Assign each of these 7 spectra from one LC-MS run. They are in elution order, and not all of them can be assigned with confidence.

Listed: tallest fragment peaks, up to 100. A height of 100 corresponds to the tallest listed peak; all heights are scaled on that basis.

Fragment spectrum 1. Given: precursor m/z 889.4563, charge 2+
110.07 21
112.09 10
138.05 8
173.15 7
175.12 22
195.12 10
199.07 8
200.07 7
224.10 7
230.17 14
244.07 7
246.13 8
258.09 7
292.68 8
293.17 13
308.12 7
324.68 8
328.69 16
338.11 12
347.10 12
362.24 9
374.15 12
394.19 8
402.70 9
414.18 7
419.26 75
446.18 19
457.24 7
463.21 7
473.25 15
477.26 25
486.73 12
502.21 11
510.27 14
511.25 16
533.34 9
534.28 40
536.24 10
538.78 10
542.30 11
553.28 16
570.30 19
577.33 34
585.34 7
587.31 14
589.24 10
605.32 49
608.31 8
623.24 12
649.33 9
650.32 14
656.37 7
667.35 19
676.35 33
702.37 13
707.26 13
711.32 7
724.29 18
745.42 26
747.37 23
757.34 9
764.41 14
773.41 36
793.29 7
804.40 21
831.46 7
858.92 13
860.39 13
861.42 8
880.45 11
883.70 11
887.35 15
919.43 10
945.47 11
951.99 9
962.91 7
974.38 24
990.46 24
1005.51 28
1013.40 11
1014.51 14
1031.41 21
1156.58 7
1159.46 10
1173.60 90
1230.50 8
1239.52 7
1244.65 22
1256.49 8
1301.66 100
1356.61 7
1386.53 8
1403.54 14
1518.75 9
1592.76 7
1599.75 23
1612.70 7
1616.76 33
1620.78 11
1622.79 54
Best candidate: [TMTpro]-GDGAPAPSGPPPPGSGR (99%)
Cleavages seen: 11 of 16 | Protein match: Receptor expression-enhancing protein 1 (REEP1, Q9H902)
Ions assigned: imm. R-NH3 at 112.09 | y1 at 175.12 | b1 at 362.24 | y9-NH3++ at 402.70 | y5 at 473.25 | b2 at 477.26 | b3 at 534.28 | y12++ at 538.78 | y6-NH3 at 553.28 | y6 at 570.30 | a4 at 577.33 | y13++ at 587.31 | b4 at 605.32 | y7-NH3 at 650.32 | y7 at 667.35 | b5 at 702.37 | a6 at 745.42 | y8-NH3 at 747.37 | y8 at 764.41 | b6 at 773.41 | y9-NH3 at 804.40 | p-H2O++ at 880.45 | y11 at 1005.51 | b9 at 1014.51 | y13-NH3 at 1156.58 | y13 at 1173.60 | y14 at 1244.65 | y15 at 1301.66

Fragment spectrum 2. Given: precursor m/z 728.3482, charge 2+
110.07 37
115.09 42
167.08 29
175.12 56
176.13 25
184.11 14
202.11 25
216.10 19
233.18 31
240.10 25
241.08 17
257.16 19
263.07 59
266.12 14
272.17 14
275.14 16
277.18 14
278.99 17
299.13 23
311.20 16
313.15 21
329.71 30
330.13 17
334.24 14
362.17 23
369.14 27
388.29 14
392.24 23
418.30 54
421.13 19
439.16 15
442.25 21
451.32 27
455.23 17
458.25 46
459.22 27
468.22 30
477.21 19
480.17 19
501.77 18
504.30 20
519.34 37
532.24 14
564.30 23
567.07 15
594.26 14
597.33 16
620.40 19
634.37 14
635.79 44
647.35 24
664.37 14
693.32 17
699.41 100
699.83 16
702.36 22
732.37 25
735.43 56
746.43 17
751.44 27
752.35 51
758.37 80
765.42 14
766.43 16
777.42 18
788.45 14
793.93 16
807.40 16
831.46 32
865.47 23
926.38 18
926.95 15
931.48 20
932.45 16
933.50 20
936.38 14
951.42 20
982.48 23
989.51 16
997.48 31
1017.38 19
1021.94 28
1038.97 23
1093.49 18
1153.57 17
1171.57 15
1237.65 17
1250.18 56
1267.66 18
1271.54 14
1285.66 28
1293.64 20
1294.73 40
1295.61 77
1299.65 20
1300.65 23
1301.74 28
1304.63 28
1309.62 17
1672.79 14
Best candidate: [TMTpro]-LTTDM[Oxidation]DPSQQ (90%)
Cleavages seen: 8 of 9 | Protein match: Intersectin-1 (ITSN1, Q15811)
Ions assigned: y2 at 275.14 | y3 at 362.17 | b1 at 418.30 | y4 at 459.22 | b2 at 519.34 | b3 at 620.40 | b4 at 735.43 | b6 at 997.48 | b9 at 1309.62

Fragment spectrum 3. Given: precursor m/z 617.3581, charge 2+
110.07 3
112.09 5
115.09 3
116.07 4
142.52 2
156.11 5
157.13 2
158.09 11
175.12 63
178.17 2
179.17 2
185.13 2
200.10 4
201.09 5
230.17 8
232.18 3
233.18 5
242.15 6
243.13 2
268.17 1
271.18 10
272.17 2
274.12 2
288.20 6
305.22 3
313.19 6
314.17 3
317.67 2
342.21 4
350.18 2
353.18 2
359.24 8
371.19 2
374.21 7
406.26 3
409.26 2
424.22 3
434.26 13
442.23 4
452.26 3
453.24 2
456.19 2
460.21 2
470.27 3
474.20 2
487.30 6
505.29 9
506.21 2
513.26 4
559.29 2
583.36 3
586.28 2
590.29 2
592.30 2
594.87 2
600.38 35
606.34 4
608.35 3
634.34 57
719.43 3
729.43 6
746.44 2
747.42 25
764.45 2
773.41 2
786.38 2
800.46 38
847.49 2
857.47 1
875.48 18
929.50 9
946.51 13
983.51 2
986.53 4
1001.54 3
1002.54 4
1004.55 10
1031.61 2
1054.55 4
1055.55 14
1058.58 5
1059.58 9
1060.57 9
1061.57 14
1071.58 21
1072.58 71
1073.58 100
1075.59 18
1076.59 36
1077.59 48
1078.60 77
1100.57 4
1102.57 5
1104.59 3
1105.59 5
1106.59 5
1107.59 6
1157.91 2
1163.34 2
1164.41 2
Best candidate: [TMTpro]-EEALQAIR (70%); alternatively other (30%)
Ions assigned: imm. R-NH3 at 112.09 | y1-NH3 at 158.09 | y1 at 175.12 | y2-NH3 at 271.18 | y2 at 288.20 | tag ion at 305.22 | internal ALQ at 313.19 | internal EAL at 314.17 | y3-NH3 at 342.21 | y3 at 359.24 | a1 at 406.26 | b1 at 434.26 | internal EALQ at 442.23 | y4-NH3 at 470.27 | y4 at 487.30 | y5-NH3 at 583.36 | y5 at 600.38 | a3 at 606.34 | p-H2O++ at 608.35 | b3 at 634.34 | a4 at 719.43 | b4 at 747.42 | y7 at 800.46 | b5-H2O at 857.47 | b5 at 875.48 | b6 at 946.51

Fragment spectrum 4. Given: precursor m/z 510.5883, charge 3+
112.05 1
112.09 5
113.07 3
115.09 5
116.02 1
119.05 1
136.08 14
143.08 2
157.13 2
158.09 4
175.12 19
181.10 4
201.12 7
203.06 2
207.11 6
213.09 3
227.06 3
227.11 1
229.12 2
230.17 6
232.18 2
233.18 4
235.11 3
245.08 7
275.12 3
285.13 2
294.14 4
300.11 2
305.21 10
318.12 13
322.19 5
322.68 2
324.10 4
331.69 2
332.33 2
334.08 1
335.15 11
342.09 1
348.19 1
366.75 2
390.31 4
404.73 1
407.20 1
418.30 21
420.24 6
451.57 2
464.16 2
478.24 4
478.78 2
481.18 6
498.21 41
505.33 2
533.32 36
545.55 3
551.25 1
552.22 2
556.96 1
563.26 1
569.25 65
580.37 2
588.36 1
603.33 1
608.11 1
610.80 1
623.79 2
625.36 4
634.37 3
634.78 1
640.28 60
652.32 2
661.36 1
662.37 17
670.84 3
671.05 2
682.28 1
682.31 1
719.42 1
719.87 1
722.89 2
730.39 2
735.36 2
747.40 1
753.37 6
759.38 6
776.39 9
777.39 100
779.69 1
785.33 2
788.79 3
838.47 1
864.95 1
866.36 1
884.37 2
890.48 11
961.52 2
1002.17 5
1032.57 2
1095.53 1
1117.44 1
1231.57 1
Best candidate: [TMTpro]-LDEDLAAYC[Carbamidomethyl]R (99%)
Cleavages seen: 9 of 9 | Protein match: 2',3'-cyclic-nucleotide 3'-phosphodiesterase (CNP, P09543)
Ions assigned: imm. R-NH3 at 112.09 | internal AA-CO at 115.09 | imm. Y at 136.08 | internal AA at 143.08 | y1-NH3 at 158.09 | y1 at 175.12 | internal DL-CO at 201.12 | internal AY-CO at 207.11 | internal DE-H2O at 227.06 | internal DL at 229.12 | internal AY at 235.11 | internal DE at 245.08 | y4++ at 285.13 | tag ion at 305.21 | y2-NH3 at 318.12 | internal YC[Carbamidomethyl] at 324.10 | y2 at 335.15 | a1 at 390.31 | b1 at 418.30 | y3-NH3 at 481.18 | y3 at 498.21 | a2 at 505.33 | b2 at 533.32 | y4-NH3 at 552.22 | y4 at 569.25 | a3 at 634.37 | y5 at 640.28 | b3 at 662.37 | y6 at 753.37 | b4-H2O at 759.38 | b4 at 777.39 | b5 at 890.48 | b6 at 961.52

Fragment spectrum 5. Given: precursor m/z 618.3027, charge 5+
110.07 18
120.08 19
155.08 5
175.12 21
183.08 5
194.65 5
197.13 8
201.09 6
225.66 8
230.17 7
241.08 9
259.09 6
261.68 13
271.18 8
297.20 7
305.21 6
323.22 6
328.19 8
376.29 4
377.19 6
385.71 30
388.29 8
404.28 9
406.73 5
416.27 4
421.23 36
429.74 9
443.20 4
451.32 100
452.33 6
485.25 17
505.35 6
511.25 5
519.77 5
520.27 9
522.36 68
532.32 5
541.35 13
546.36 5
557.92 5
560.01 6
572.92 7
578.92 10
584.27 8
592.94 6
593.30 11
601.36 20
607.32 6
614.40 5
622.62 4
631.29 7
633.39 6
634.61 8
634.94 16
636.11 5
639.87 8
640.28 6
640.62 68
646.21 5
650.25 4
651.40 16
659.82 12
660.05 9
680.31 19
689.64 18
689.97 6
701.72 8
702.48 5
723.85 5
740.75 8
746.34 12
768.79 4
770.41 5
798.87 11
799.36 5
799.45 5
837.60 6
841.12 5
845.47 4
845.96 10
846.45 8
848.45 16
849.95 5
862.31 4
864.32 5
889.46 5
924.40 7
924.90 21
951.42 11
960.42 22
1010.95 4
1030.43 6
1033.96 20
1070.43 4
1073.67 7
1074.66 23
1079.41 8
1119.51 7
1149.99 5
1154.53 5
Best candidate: [TMTpro]-VHNDAQSFDYDHDAFLGAEEAK[TMTpro] (99%)
Cleavages seen: 16 of 21 | Protein match: Calumenin (CALU, O43852)
Ions assigned: imm. H at 110.07 | imm. F at 120.08 | internal AE-H2O at 183.08 | internal AE at 201.09 | internal EE-H2O at 241.08 | internal EE at 259.09 | y2++ at 261.68 | b2++ at 271.18 | tag ion at 305.21 | b3++ at 328.19 | a1 at 376.29 | b4-NH3++ at 377.19 | b4++ at 385.71 | b1 at 404.28 | b5++ at 421.23 | y1 at 451.32 | b6++ at 485.25 | b7-H2O++ at 519.77 | y2 at 522.36 | b2 at 541.35 | b8-H2O++ at 593.30 | y3-H2O at 633.39 | b14+++ at 640.62 | y3 at 651.40 | b9++ at 659.82 | b15+++ at 689.64 | b17+++ at 746.34 | b4 at 770.41 | b11++ at 798.87 | b13++ at 924.90 | b14-H2O++ at 951.42 | b14++ at 960.42 | b15++ at 1033.96 | b18++ at 1154.53

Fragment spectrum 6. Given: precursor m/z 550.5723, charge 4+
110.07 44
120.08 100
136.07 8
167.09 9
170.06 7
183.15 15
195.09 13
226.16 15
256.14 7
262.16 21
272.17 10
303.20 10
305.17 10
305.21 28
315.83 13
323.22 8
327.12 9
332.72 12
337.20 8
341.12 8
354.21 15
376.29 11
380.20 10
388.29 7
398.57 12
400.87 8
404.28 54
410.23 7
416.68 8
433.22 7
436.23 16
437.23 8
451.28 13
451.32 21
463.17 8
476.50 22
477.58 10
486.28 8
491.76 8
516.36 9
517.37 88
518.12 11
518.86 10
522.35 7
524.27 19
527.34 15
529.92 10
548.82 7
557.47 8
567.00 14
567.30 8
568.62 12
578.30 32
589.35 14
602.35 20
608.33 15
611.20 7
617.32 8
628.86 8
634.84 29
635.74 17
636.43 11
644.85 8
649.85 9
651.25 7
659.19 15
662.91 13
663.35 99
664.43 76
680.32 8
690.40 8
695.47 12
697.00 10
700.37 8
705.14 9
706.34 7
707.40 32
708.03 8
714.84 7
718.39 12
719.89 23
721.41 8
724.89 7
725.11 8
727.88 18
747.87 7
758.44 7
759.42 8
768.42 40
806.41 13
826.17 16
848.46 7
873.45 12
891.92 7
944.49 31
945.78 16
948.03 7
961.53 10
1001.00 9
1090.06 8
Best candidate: [TMTpro]-VLFPLGLGHAAEYVRPR (99%)
Cleavages seen: 12 of 16 | Protein match: Ubiquinone biosynthesis monooxygenase COQ6, mitochondrial (COQ6, Q9Y2Z9)
Ions assigned: imm. H at 110.07 | imm. F at 120.08 | imm. Y at 136.07 | internal GH-CO at 167.09 | internal GH at 195.09 | y2 at 272.17 | tag ion at 305.21 | y5-NH3++ at 337.20 | a1 at 376.29 | b1 at 404.28 | y6++ at 410.23 | y7-NH3++ at 437.23 | b2 at 517.37 | y4 at 527.34 | y10++ at 578.30 | y11++ at 634.84 | a3 at 636.43 | y12++ at 663.35 | b3 at 664.43 | y5 at 690.40 | y13++ at 719.89 | y14-H2O++ at 759.42 | y14++ at 768.42 | y7-NH3 at 873.45 | y8-NH3 at 944.49 | y8 at 961.53

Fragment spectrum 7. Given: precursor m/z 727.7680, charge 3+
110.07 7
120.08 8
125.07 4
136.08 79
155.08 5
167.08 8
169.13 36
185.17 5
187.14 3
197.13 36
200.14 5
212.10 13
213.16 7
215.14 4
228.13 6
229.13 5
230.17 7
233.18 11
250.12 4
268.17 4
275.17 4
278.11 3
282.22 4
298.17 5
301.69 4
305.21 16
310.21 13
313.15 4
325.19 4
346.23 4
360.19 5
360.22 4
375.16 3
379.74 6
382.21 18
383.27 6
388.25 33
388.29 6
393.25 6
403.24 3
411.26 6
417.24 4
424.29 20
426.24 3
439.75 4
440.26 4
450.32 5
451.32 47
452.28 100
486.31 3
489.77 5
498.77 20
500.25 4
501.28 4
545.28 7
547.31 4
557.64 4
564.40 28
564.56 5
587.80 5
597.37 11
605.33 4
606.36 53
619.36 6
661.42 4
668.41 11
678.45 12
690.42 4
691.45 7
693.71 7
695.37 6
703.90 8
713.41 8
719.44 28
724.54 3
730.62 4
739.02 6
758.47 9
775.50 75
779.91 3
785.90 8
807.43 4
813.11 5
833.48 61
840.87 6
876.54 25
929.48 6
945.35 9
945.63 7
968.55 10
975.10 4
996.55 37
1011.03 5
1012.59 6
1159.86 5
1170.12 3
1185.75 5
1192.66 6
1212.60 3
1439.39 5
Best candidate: [TMTpro]-FPGINYPVLTPNLK[TMTpro] (99%)
Cleavages seen: 11 of 13 | Protein match: Hydroxymethylglutaryl-CoA lyase, mitochondrial (HMGCL, P35914)
Ions assigned: imm. F at 120.08 | imm. Y at 136.08 | internal PG at 155.08 | internal PV-CO at 169.13 | internal VL-CO at 185.17 | internal LT-CO at 187.14 | internal PV at 197.13 | internal IN-CO at 200.14 | internal PN at 212.10 | internal VL at 213.16 | internal LT at 215.14 | internal IN at 228.13 | internal NY-CO at 250.12 | internal PGI at 268.17 | internal NY at 278.11 | tag ion at 305.21 | internal PVL at 310.21 | internal TPN at 313.15 | internal PNL at 325.19 | internal YPV at 360.19 | internal NYP at 375.16 | y4-NH3++ at 379.74 | internal PGIN at 382.21 | y4++ at 388.25 | internal PVLT at 411.26 | a1 at 424.29 | y1 at 451.32 | b1 at 452.28 | y6-H2O++ at 486.31 | y2 at 564.40 | b3 at 606.36 | y3-NH3 at 661.42 | y3 at 678.45 | b4 at 719.44 | y4-NH3 at 758.47 | y4 at 775.50 | b5 at 833.48 | y5 at 876.54 | a6 at 968.55 | b6 at 996.55 | y8 at 1185.75 | b8 at 1192.66

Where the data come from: The sample originates from Homo sapiens. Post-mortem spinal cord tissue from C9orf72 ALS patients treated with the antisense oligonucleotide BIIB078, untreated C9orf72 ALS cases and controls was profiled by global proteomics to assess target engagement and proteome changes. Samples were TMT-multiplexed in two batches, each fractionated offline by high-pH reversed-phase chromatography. Sample details: run type: fraction series; material: spinal cord tissue; extract: high-pH reversed-phase peptide fraction; fraction: 49. The proteins had been digested by trypsin. Spectra were acquired by HCD fragmentation; the instrument was Orbitrap Astral.